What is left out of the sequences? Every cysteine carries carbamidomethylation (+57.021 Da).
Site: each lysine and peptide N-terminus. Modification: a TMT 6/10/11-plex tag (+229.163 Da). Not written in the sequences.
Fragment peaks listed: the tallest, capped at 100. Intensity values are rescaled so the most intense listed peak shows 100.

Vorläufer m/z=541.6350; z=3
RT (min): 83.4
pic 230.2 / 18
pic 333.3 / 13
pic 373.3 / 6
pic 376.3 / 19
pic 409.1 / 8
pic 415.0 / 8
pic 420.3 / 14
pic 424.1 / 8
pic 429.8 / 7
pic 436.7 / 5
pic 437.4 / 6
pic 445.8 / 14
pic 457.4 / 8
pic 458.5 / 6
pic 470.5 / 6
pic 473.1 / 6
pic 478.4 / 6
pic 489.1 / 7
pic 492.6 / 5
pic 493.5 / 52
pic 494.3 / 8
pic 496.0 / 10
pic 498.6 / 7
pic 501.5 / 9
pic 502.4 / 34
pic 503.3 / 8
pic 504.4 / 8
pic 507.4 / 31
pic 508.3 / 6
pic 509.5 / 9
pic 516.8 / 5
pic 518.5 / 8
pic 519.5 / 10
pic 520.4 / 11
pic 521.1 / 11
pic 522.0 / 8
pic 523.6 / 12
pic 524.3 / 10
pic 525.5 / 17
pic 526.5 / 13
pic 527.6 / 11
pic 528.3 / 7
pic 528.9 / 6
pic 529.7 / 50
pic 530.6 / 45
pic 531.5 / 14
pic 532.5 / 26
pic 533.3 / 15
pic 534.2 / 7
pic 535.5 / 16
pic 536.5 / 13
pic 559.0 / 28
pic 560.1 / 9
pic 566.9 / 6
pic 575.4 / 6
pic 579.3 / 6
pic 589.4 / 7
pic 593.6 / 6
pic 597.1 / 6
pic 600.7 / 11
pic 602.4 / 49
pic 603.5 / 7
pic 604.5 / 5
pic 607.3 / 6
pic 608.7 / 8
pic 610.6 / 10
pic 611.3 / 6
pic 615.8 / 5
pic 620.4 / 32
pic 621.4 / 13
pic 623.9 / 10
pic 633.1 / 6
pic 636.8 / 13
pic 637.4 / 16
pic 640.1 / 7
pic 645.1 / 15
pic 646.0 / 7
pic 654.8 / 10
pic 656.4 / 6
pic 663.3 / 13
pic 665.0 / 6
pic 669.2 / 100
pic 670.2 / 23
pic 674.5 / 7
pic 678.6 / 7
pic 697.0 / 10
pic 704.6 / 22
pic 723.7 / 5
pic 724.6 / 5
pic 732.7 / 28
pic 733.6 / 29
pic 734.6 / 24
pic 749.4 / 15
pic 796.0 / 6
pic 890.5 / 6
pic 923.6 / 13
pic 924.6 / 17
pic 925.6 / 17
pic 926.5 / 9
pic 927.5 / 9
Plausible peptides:
#1 ATTGTQTLLSSGTR | confident
Precursor error: -0.4 ppm; Intensity explained: 26%; Backbone bonds with an ion: 5 of 13; Source protein: SURP and G-patch domain-containing protein 2 (SUGP2, Q8IX01); Residues: 696-709; Species: Homo sapiens; Residues whose order the peaks leave open: A1-T7, G12-R14
Peak identities: y3 (333.3); y4 (420.3); b7^2 (445.8); b8-H2O^2 (493.5); b8^2 (502.4); y5 (507.4); y5+i (508.3); y10^2 or a4 (532.5); b9^2 (559.0); b10^2 (602.4); y6 (620.4); y6+i (621.4); y7 (733.6); b7 (890.5)

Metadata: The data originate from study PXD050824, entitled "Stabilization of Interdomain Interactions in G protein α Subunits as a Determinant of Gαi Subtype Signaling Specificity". The sample was taken from Homo sapiens. Protease used: trypsin. Acquisition details: instrument Orbitrap Fusion, fragmentation CID. Fragment tolerance: 0.5 m/z.